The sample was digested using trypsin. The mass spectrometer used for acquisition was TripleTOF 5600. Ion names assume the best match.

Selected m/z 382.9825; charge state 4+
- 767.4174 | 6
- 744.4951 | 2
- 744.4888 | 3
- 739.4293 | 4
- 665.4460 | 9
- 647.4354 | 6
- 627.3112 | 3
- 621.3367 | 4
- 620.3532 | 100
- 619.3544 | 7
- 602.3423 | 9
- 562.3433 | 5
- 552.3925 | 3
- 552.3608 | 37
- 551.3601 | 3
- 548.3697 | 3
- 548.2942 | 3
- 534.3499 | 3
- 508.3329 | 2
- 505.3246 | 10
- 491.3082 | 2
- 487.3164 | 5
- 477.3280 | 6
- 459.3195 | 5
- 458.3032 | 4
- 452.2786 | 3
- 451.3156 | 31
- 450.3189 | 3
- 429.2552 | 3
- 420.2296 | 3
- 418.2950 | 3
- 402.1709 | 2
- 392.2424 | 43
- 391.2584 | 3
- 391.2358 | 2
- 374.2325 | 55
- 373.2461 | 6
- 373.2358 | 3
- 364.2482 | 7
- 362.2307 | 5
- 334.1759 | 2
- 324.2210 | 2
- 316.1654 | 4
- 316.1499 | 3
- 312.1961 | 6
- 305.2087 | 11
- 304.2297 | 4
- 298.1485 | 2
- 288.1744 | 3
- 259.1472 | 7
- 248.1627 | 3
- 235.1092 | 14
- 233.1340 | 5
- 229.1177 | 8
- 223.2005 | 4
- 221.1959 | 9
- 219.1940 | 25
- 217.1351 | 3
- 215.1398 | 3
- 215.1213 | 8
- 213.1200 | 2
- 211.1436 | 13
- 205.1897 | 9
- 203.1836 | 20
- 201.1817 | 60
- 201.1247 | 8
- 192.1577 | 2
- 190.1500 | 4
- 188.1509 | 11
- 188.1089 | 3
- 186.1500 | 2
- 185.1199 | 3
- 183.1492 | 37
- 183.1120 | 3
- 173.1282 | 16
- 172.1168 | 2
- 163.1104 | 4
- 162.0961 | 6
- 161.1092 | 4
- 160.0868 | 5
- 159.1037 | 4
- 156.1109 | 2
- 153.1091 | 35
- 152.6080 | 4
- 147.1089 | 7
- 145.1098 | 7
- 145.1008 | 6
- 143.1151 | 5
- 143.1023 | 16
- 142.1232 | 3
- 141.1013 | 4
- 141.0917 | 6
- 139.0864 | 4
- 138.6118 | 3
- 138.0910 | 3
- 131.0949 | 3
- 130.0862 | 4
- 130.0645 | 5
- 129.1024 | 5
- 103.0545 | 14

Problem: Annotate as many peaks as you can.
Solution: 451.32 = y1 +K(itraq8), 552.36 = y2 +T, 665.45 = y3 +L, 392.24 = b1 +(itraq8)-S, 505.32 = b2 +I, 620.35 = b3 +D, 767.42 = b4 +F, 534.35 = y2-H2O, 647.44 = y3-H2O, 324.22 = y3-H2O++, 744.50 = y4-H2O, 373.24 = y4-NH3++, 487.32 = b2-H2O, 602.34 = b3-H2O, 364.25 = a1, 477.33 = a2, 739.43 = a4, 305.21 = tag ion

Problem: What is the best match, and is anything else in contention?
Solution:
1. (itraq8)-SIDFPLTK(itraq8): 0.99